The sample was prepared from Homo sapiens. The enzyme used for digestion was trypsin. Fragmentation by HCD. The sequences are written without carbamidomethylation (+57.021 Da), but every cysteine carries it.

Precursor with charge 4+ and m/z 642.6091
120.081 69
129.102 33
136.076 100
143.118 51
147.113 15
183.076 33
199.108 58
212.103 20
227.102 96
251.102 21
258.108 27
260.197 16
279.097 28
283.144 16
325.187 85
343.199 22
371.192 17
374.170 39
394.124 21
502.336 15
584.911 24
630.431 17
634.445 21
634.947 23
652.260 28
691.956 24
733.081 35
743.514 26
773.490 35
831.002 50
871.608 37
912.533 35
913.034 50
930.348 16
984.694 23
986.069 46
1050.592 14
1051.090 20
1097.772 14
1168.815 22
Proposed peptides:
1) EAGIPEFYDYDVALIKLKNKLK (confidence 99%)
Modifications: none
Calculated mass: 2566.4047 Da
Bond coverage: 18 of 21
Source protein: Complement factor B (CFB, P00751)
Position in protein: 566-587
Protein's organism: Homo sapiens
Precursor neutral mass: 2566.407 Da
Fragment assignments:
120.081 69 immonium F
129.102 33 y1-H2O
136.076 100 immonium Y
143.118 51 unknown
147.113 15 y1
183.076 33 b2-H2O
199.108 58 int(PE-CO)
212.103 20 unknown
227.102 96 int(PE)
251.102 21 int(YD-CO)
258.108 27 b3
260.197 16 y2
279.097 28 int(YD)
283.144 16 unknown
325.187 85 unknown
343.199 22 a4
371.192 17 b4
374.170 39 int(PEF)
394.124 21 int(DYD)
502.336 15 y4
584.911 24 y10++
630.431 17 y5
634.445 21 y11++
634.947 23 y11++ isotope
652.260 28 int(PEFYD)
691.956 24 y12++
733.081 35 y18+++
743.514 26 y6
773.490 35 y13++
831.002 50 y14++
871.608 37 y7
912.533 35 y15++
913.034 50 y15++ isotope
930.348 16 unknown
984.694 23 y8
986.069 46 y16++
1050.592 14 y17++
1051.090 20 y17++ isotope
1097.772 14 y9
1168.815 22 y10